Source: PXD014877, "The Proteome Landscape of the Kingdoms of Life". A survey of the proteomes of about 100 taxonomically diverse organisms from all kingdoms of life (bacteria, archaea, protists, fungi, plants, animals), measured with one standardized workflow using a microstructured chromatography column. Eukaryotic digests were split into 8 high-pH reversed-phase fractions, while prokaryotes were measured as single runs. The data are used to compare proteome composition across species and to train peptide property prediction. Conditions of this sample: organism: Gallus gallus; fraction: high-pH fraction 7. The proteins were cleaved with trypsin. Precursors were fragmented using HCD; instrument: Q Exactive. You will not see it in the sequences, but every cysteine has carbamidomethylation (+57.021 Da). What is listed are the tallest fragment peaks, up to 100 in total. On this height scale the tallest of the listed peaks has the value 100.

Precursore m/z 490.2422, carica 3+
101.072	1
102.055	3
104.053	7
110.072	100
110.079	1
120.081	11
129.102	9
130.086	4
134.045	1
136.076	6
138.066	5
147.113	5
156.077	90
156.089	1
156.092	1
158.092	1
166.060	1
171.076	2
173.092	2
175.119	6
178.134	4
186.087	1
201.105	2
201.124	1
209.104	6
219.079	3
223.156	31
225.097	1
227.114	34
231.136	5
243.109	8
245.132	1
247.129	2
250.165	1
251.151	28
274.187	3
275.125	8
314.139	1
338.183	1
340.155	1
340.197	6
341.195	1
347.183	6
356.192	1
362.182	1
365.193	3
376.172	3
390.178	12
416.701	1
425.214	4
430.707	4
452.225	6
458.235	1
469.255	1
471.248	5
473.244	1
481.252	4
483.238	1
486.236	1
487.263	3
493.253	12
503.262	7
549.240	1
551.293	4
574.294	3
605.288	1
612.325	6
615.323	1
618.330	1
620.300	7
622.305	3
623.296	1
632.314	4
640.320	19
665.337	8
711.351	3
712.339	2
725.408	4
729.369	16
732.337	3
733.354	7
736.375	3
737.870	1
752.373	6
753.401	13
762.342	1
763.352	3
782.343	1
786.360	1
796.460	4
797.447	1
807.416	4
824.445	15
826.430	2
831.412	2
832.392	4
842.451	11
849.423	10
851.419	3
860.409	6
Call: HHTIMPSNVNYR, 99%
Formula: C63H97N21O18S
Calculated monoisotopic mass: 1467.7041 Da
Precursor error: +0.4 ppm
Share of listed intensity explained: 29%
Source protein: S-methyl-5'-thioadenosine phosphorylase (MTAP, A0A8V0X6U4)
Location: 76-87
Precursor neutral mass: 1467.705 Da
Residues the ladder does not order: none
Ions assigned: 104.05 [imm M] | 110.07 [imm H] | 136.08 [imm Y] | 138.07 [b2(2+)] | 158.09 [y1-NH3] | 175.12 [y1] | 245.13 [b4(2+)] | 247.13 [a2] | 275.13 [b2] | 338.18 [y2] | 376.17 [b3] | 416.70 [y7-NH3(2+)] | 425.21 [y7(2+)] | 452.23 [y3] | 471.25 [b4-H2O] | 483.24 [int HTIM] | 551.29 [y4] | 620.30 [b5] | 665.34 [y5] | 752.37 [y6] | 831.41 [y7-H2O] | 832.39 [y7-NH3] | 849.42 [y7]